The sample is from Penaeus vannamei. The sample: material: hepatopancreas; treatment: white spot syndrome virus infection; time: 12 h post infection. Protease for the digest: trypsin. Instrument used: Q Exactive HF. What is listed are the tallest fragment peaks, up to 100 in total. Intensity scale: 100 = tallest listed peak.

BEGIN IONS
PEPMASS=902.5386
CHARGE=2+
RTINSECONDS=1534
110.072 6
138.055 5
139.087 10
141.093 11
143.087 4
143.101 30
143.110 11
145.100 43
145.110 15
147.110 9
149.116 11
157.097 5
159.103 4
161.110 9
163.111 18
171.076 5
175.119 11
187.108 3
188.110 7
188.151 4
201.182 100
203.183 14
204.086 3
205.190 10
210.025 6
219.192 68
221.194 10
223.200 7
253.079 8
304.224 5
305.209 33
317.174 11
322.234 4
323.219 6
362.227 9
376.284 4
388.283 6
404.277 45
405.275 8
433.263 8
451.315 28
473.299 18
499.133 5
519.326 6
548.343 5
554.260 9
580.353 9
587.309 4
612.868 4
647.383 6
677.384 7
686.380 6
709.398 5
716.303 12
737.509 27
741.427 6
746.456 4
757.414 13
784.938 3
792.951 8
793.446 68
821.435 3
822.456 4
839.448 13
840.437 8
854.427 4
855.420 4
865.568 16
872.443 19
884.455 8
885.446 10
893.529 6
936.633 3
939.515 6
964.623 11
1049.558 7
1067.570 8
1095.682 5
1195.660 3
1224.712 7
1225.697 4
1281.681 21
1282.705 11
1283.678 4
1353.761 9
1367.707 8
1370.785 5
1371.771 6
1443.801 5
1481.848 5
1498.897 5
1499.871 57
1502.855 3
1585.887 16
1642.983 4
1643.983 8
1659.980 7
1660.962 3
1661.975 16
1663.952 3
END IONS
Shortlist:
1. (+304.21)-K(+304.21)QVMEEK(+304.21), moderate, 75%
Peak annotations: 451.315 -> y(1); 580.353 -> y(2); 709.398 -> y(3); 840.437 -> y(4); 939.515 -> y(5); 1067.570 -> y(6); 737.509 -> b(1); 865.568 -> b(2); 964.623 -> b(3); 1095.682 -> b(4); 548.343 -> b(4)²⁺; 1224.712 -> b(5); 612.868 -> b(5)²⁺; 1353.761 -> b(6); 677.384 -> b(6)²⁺; 1049.558 -> y(6)-H2O; 936.633 -> a(3); 893.529 -> parent-H2O²⁺; 305.209 -> intact tag